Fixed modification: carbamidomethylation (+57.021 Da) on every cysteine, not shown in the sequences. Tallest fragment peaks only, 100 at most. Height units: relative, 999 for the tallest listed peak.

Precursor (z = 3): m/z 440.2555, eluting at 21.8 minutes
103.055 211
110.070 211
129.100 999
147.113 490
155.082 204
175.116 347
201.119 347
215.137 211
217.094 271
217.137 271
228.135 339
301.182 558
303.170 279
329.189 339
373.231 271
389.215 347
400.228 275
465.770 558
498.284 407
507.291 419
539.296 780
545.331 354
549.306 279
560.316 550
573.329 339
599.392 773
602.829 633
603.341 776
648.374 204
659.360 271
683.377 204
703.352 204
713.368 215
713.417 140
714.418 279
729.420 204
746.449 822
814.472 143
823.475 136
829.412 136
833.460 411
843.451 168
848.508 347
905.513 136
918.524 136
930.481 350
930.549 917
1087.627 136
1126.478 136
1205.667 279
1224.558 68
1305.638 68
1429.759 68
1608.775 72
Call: IKM[Oxidation]PSFGLKGPK, less likely; or IKM[Oxidation]PSFGIKGPK, less likely; or LKM[Oxidation]PSFGLKGPK, less likely
The I/L forms fit the peaks equally well.
Assigned peaks for the leading candidate:
- y1-H2O, 129.100
- y1, 147.113
- y3, 301.182
- b3, 389.215
- y9++, 465.770
- y10-CH4SO++, 507.291
- y10++, 539.296
- y6, 599.392
- y11++, 603.341
- b6-NH3, 703.352
- y7-NH3, 729.420
- y7, 746.449
- y9, 930.549
- y11, 1205.667

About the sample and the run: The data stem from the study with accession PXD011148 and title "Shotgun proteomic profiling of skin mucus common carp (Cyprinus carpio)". The specimen is from Cyprinus carpio. Digestion: trypsin. Instrument used: TripleTOF 5600.